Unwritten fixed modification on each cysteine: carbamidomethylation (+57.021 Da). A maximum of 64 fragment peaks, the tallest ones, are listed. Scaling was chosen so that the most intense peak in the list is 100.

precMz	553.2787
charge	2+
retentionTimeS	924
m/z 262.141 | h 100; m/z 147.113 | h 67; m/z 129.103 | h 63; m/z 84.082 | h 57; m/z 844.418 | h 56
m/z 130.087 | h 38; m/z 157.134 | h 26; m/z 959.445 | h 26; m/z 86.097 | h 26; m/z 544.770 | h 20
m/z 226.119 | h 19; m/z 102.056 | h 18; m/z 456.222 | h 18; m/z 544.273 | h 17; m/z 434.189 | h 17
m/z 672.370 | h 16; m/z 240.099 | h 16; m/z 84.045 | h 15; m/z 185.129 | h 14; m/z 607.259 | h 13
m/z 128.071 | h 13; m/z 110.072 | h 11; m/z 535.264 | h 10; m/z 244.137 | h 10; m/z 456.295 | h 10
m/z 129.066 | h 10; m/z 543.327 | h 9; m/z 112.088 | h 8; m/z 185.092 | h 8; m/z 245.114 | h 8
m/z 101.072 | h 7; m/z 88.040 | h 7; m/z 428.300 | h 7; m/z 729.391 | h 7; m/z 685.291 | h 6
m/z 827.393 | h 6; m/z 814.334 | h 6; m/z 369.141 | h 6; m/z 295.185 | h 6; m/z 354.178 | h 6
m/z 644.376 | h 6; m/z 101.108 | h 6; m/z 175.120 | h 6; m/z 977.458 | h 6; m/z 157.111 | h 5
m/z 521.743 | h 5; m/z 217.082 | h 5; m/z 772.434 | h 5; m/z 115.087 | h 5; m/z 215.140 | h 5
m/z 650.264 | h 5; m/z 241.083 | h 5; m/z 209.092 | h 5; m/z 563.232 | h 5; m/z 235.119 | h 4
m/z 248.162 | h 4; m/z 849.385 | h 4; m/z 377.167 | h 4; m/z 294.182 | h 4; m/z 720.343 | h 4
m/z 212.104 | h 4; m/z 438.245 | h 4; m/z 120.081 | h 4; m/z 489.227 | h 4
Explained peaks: 147.113 (y1 +K), 262.141 (y2 +D), 377.167 (y3 +D), 434.189 (y4 +G), 563.232 (y5 +E), 650.264 (y6 +S), 456.295 (b4), 543.327 (b5 +S), 672.370 (b6 +E), 729.391 (b7 +G), 844.418 (b8 +D), 959.445 (b9 +D), 129.103 (y1-H2O), 130.087 (y1-NH3), 245.114 (y2-NH3), 827.393 (b8-NH3), 428.300 (a4), 644.376 (a6), 544.273 (precursor-H2O++), 544.770 (precursor-NH3++), 217.082 (internal-SE), 84.045 (immonium E-H2O), 84.082 (immonium K-NH3), 86.097 (immonium L/I), 88.040 (immonium D), 101.108 (immonium K), 102.056 (immonium E), 112.088 (immonium R-NH3)
Best hit: RVSISEGDDK (firm)
Elemental formula: C44H76N14O19
Monoisotopic mass: 1104.5411 Da
Matched intensity: 69%
Cleavages seen: 6 of 9
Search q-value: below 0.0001
Stretches of unproven order: R1-I4

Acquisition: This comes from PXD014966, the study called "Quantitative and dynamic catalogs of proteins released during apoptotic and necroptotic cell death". The sample originates from Homo sapiens. The sample: time: 7 h; method: label-free. Peptides were generated by digestion with trypsin. Peptide fragmentation: HCD.